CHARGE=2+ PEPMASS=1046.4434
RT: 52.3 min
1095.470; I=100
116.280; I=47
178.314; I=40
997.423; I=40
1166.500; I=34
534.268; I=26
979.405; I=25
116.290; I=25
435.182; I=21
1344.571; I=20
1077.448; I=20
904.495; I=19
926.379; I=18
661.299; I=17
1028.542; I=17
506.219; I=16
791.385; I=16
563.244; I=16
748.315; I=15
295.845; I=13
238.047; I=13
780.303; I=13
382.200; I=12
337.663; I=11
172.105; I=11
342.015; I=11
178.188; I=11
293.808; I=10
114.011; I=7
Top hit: MGGAGGGFYQAPSYGGAGAGGGSSA (0.90)
Modified residues: none | Backbone bonds with an ion: 6 of 24 | Species: Rhodotorula toruloides | Observed mass: 2090.872 Da | Specificity: one end was not made by the enzyme | Residues the ladder does not order: M1-Q10, P12-Y14, G15-A17, G20-A25
Annotated peaks:
mz,ion
1095.470,y14
997.423,b11
1166.500,y15
979.405,b11-H2O
435.182,y6
1344.571,b14
1077.448,b12-NH3
926.379,b10
506.219,y7
563.244,y8
748.315,y11
780.303,b9-H2O

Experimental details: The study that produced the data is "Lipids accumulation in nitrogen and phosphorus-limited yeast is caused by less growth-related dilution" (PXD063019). Species in the dataset: Yarrowia lipolytica and Rhodotorula toruloides. The sample: strain: IFO0880; material: cells; method: label-free data-dependent acquisition, Orbitrap Fusion Lumos. The proteins had been digested by trypsin. The fragments were produced by HCD.